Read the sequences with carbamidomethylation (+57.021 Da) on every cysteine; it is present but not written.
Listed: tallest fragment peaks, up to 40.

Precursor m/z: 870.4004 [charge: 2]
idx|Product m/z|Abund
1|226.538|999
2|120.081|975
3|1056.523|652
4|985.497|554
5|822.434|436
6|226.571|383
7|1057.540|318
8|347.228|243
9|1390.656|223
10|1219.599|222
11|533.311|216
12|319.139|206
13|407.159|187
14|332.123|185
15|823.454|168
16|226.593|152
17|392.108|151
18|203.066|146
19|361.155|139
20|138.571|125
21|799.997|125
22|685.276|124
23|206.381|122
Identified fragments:
immonium F	120.08
b2	203.07
int(FGN)	319.14
b3-H2O	332.12
y3	347.23
b4	407.16
y4	533.31
y7	822.43
y8	985.50
y9	1056.52
y10	1219.60
y12	1390.66
Sequences that fit:
#1 DSFGNYAYSTTWSLK [99%]
Chemical formula: C80H110N18O26
Theoretical neutral mass: 1738.7839 Da
Matched intensity: 60%
Backbone bonds with an ion: 9 of 14
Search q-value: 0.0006
Taxon: Fervidobacterium changbaicum

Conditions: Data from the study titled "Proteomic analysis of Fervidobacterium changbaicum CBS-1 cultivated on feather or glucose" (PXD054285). Sample origin: Fervidobacterium changbaicum. Sample details: strain: CBS-1; genome: CP026721. The proteins had been digested by trypsin. Instrument for these spectra: Orbitrap Exploris 480.